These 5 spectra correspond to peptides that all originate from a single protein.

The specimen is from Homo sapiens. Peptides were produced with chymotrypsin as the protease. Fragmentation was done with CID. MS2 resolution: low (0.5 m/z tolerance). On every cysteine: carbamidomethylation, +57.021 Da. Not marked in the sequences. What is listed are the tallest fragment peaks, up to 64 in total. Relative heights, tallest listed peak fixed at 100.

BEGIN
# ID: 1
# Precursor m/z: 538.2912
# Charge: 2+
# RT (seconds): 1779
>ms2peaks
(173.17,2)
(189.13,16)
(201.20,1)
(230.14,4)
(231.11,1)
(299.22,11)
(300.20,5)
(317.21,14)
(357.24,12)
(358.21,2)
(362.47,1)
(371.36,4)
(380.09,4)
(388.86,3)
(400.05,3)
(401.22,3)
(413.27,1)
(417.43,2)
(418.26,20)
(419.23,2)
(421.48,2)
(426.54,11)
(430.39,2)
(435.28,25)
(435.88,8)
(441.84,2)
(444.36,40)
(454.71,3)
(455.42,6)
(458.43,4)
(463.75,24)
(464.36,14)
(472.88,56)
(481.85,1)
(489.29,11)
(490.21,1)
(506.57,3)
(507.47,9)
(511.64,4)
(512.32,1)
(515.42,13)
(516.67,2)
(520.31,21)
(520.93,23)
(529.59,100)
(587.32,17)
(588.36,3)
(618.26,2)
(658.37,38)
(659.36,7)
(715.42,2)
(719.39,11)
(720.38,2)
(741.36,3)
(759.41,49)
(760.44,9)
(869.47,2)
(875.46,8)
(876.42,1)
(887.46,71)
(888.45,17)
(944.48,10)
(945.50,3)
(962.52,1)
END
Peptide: SLRTEATQGL, probability 0.99
Ions assigned: 189.13 is y2, 299.22 is y3-18, 317.21 is y3, 357.24 is b3, 358.21 is b3 13C, 401.22 is y4-17, 418.26 is y4, 419.23 is y4 13C, 430.39 is a4, 444.36 is b8(2+), 458.43 is b4, 472.88 is b9(2+), 489.29 is y5, 490.21 is y5 13C, 529.59 is parent-18(2+), 587.32 is b5, 588.36 is b5 13C, 658.37 is b6, 659.36 is b6 13C, 719.39 is y7, 720.38 is y7 13C, 741.36 is b7-18, 759.41 is b7, 760.44 is b7 13C, 869.47 is b8-18, 875.46 is y8, 876.42 is y8 13C, 887.46 is b8, 888.45 is b8 13C, 944.48 is b9, 945.50 is b9 13C

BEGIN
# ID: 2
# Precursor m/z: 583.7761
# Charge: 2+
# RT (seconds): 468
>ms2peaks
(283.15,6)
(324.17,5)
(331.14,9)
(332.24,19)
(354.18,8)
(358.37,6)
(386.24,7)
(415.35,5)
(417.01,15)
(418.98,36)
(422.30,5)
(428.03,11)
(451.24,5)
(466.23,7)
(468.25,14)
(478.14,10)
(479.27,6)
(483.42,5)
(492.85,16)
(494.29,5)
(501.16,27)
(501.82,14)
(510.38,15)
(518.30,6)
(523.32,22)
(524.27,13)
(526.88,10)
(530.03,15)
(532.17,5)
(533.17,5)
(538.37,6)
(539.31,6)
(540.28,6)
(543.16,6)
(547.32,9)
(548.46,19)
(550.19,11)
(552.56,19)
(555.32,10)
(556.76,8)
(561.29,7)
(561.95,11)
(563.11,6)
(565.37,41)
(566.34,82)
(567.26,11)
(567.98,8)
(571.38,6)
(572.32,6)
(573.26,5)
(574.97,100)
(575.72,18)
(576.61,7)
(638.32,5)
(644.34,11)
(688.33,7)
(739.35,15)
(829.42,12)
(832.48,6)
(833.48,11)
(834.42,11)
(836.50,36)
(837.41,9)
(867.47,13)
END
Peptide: NGQKTDGKGDF, probability 0.99
Ions assigned: 283.15 is b3-17, 466.23 is y4, 523.32 is y5, 526.88 is y10(2+), 574.97 is parent-18(2+), 638.32 is y6, 644.34 is b6, 739.35 is y7, 829.42 is b8, 867.47 is y8

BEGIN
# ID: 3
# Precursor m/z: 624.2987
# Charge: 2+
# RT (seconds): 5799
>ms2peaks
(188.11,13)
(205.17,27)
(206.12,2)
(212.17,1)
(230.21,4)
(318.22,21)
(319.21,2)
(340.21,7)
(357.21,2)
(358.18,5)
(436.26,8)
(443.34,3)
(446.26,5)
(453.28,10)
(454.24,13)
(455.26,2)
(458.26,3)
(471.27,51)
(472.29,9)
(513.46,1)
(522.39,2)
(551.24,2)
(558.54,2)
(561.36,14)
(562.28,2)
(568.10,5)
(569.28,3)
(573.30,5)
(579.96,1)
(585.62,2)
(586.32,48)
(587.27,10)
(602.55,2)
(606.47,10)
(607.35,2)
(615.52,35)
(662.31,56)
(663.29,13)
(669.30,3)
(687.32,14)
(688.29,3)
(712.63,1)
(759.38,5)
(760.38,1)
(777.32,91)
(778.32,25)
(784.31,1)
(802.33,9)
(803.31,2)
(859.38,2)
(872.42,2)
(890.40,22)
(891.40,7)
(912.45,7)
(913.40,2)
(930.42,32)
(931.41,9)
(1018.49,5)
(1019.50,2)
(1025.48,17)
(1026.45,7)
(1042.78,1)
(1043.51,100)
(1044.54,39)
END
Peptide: GATQLDTDGALW, probability 0.99
Ions assigned: 188.11 is y1-17, 205.17 is y1, 230.21 is b3, 318.22 is y2, 340.21 is b4-18, 358.18 is b4, 443.34 is a5, 446.26 is y4, 453.28 is b5-18, 454.24 is b5-17, 455.26 is b5-17 13C, 471.27 is b5, 472.29 is b5 13C, 561.36 is y5, 562.28 is y5 13C, 586.32 is b6, 587.27 is b6 13C, 615.52 is parent-18(2+), 662.31 is y6, 663.29 is y6 13C, 669.30 is b7-18, 687.32 is b7, 688.29 is b7 13C, 759.38 is y7-18, 760.38 is y7-18 13C, 777.32 is y7, 778.32 is y7 13C, 784.31 is b8-18, 802.33 is b8, 803.31 is b8 13C, 859.38 is b9, 872.42 is y8-18, 890.40 is y8, 891.40 is y8 13C, 912.45 is b10-18, 930.42 is b10, 931.41 is b10 13C, 1018.49 is y9, 1019.50 is y9 13C, 1025.48 is b11-18, 1043.51 is b11, 1044.54 is b11 13C

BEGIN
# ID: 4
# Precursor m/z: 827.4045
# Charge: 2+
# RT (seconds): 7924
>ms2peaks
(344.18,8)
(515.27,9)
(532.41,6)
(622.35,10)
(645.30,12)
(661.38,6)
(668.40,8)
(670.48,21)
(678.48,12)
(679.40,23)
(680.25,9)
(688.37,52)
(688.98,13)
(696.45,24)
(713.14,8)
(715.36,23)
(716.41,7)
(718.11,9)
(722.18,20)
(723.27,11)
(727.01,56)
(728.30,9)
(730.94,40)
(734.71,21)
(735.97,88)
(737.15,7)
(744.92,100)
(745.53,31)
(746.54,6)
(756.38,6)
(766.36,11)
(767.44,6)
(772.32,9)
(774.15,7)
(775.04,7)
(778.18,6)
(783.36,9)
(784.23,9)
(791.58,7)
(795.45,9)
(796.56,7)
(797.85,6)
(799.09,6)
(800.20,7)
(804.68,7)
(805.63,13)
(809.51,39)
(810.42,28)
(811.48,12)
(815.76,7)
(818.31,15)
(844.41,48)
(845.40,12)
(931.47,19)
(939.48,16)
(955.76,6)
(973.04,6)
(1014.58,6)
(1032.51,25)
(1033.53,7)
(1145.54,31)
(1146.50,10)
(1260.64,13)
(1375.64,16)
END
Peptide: GETARSIESTLDDLF, probability 0.99
Ions assigned: 515.27 is b5, 622.35 is y5, 688.37 is b13(2+), 715.36 is b7, 716.41 is b7 13C, 744.92 is b14(2+), 810.42 is y7, 811.48 is y7 13C, 818.31 is parent-18(2+), 844.41 is b8, 845.40 is b8 13C, 931.47 is b9, 939.48 is y8, 1014.58 is b10-18, 1032.51 is b10, 1033.53 is b10 13C, 1145.54 is b11, 1146.50 is b11 13C, 1260.64 is b12, 1375.64 is b13

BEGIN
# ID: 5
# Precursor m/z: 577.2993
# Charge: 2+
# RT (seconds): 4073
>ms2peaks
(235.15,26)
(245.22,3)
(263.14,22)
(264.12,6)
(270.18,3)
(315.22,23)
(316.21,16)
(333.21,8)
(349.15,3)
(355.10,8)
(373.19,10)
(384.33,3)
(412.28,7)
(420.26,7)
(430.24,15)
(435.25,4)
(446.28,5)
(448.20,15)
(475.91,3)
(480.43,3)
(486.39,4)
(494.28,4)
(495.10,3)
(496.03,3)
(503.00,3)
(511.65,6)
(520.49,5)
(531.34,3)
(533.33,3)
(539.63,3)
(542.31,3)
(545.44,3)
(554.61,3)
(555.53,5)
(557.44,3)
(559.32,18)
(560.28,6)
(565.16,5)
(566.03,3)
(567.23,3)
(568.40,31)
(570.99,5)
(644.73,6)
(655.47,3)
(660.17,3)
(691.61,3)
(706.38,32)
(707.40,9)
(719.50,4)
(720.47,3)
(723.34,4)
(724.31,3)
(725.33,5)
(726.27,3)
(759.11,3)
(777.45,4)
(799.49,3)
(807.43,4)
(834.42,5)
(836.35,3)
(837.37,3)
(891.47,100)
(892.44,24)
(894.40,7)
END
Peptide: YVGGAPDFSKL, probability 0.99
Ions assigned: 235.15 is a2, 245.22 is b2-18, 263.14 is b2, 349.15 is a4, 420.26 is a5, 430.24 is b5-18, 448.20 is b5, 494.28 is y4, 568.40 is parent-18(2+), 706.38 is y6, 707.40 is y6 13C, 777.45 is y7, 807.43 is b8, 834.42 is y8, 891.47 is y9, 892.44 is y9 13C, 894.40 is b9

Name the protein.
Agrin (AGRN, O00468).